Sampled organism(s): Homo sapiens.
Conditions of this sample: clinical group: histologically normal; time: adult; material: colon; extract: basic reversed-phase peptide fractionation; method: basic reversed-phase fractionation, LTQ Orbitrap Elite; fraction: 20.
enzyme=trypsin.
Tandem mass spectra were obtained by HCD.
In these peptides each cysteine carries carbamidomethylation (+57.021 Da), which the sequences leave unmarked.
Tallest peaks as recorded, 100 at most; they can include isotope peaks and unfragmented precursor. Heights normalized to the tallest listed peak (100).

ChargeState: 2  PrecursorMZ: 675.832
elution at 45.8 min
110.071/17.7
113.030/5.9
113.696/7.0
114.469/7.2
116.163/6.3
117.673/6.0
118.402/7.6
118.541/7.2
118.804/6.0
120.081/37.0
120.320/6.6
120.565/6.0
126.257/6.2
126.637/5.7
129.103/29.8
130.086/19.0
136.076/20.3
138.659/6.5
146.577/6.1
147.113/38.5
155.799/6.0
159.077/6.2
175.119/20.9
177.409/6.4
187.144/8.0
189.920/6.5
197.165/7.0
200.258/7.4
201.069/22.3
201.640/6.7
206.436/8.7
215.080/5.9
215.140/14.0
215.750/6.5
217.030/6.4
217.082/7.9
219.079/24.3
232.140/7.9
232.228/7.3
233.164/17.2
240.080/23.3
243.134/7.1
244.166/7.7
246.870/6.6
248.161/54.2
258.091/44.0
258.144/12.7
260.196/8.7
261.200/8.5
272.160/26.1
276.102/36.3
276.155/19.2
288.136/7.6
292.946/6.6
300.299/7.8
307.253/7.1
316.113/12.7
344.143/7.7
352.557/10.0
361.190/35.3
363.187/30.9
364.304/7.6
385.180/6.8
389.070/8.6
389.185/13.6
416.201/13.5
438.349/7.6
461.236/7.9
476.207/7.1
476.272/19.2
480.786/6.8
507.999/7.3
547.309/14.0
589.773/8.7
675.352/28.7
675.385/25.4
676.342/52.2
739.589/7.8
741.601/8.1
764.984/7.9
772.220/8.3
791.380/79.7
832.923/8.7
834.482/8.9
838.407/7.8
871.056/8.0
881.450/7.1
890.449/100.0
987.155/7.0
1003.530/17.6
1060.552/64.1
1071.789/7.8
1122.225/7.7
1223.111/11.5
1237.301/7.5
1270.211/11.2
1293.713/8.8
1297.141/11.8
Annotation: y1 +K = 147.113, y2 +T = 248.161, y3 +D = 363.187, y4 +I = 476.272, y5 +A = 547.309, y7 +DE = 791.380, y8 +V = 890.449, y9 +L = 1003.530, y10 +G = 1060.552, y1-18 = 129.103, y1-17 = 130.086, internal-TGL = 272.160, internal-DEA = 316.113, internal-VDE = 344.143
Match: [+42.0106]-M[+15.9949]TGLVDEAIDTK (0.90)
Elemental formula: C56H95N13O23S
Matched intensity: 35%
Cleavages seen: 9 of 11
Source protein: Vinculin (VCL, P18206)
Location: 709-720
Residues whose order the peaks leave open: M1-T2, D6-E7